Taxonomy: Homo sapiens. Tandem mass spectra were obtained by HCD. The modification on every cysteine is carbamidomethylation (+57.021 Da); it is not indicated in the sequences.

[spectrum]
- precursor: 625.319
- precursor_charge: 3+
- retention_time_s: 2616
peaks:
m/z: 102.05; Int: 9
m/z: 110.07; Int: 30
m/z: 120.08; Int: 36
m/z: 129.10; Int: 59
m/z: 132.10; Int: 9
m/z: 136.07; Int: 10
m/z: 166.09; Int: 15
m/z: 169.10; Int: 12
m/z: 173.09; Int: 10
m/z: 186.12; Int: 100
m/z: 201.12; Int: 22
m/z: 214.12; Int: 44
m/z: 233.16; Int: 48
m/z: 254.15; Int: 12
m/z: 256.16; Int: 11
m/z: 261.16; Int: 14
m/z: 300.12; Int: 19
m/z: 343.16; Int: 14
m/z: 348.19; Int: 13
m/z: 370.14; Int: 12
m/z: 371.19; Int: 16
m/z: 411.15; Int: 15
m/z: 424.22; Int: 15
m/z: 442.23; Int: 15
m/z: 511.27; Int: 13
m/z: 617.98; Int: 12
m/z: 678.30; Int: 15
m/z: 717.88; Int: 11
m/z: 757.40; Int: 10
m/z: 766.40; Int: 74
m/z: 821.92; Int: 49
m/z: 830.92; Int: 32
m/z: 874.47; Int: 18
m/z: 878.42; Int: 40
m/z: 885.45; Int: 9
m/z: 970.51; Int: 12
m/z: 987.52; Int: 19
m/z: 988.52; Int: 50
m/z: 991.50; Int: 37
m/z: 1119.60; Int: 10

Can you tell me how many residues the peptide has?
The peptide is 17 residues long.

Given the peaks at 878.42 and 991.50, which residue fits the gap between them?
Gap of 113.08 observed, consistent with residue mass 113.08 for leucine or isoleucine (L/I).

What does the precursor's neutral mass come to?
By the relation M = (m/z − 1.00728) × 3, M is 1872.935 Da.

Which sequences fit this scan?
NVEPSDLKISLSNESNK
Posterior probability: 99%

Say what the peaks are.
- 261.16: y2
- 348.19: y3
- 678.30: y6
- 878.42: y8
- 991.50: y9
- 1119.60: y10
- 717.88: y13++
- 766.40: y14++
- 511.27: y14+++
- 830.92: y15++
- 214.12: b2
- 343.16: b3
- 442.23: b8++
- 129.10: y1-H2O
- 166.09: y3-NH3++
- 757.40: y14-H2O++
- 821.92: y15-H2O++
- 186.12: a2
- 201.12: internal IS
- 300.12: internal PSD
- 102.05: imm E